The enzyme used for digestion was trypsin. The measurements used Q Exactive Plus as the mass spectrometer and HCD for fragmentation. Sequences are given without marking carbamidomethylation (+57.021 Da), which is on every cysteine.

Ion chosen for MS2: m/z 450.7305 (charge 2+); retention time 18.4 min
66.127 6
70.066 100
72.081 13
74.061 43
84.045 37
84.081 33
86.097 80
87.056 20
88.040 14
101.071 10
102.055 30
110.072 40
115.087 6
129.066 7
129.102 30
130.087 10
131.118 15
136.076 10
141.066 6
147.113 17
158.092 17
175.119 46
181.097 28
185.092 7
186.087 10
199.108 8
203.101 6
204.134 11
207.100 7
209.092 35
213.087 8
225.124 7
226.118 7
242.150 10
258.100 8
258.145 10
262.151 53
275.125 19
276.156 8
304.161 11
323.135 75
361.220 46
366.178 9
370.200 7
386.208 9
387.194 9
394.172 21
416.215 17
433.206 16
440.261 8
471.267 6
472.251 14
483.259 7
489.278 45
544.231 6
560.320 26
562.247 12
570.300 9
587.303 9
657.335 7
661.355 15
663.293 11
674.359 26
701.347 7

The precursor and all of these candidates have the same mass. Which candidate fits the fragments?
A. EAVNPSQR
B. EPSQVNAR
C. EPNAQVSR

C. b and y ions with a match: 2 for A, 3 for B and 7 for C.

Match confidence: 99%
Explained peaks: 70.066 (Imm-P) | 72.081 (Imm-V) | 84.045 (Imm-E-18) | 87.056 (Imm-N) | 101.071 (Imm-Q) | 102.055 (a1) | 158.092 (y1-17) | 175.119 (y1) | 186.087 (int(NA)) | 199.108 (a2) | 209.092 (b2-18) | 262.151 (y2) | 323.135 (b3-18) | 361.220 (y3) | 386.208 (y7^2) | 394.172 (b4-18) | 471.267 (y4-18) | 472.251 (y4-17) | 489.278 (y4) | 560.320 (y5) | 657.335 (y6-17) | 674.359 (y6)